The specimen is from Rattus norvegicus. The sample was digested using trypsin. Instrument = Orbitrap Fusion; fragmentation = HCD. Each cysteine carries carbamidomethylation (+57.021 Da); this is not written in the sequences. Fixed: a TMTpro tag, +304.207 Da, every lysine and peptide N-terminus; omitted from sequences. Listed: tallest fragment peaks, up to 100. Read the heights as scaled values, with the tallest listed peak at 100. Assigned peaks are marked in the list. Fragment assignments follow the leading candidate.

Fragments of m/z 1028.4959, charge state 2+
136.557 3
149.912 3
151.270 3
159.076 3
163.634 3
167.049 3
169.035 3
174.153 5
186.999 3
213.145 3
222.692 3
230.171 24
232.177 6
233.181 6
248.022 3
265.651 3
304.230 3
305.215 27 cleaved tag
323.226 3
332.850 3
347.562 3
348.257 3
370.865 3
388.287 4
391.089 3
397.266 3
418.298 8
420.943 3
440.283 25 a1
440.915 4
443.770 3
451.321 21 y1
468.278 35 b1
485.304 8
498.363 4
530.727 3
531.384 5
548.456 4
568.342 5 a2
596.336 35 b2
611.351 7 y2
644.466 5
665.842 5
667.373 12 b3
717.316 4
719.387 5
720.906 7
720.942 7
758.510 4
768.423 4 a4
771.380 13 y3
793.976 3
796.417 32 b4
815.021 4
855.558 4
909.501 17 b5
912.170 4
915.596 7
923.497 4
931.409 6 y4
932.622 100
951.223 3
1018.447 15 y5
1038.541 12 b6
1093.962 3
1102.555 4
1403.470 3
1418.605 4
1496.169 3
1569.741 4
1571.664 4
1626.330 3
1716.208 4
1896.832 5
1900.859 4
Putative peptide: YQAELESCCCK (0.99)
Chemical formula: C73[13C]14H140N18[15N]4O28S3 | Error: +2.5 ppm | Share of listed intensity explained: 43% | Bond coverage: 10 of 10 | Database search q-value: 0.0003 | From protein: Mitochondrial potassium channel ATP-binding subunit (Abcb8, Q5RKI8) | Position in protein: 339-349 | Observed mass: 2054.977 Da | Residues whose order the peaks leave open: none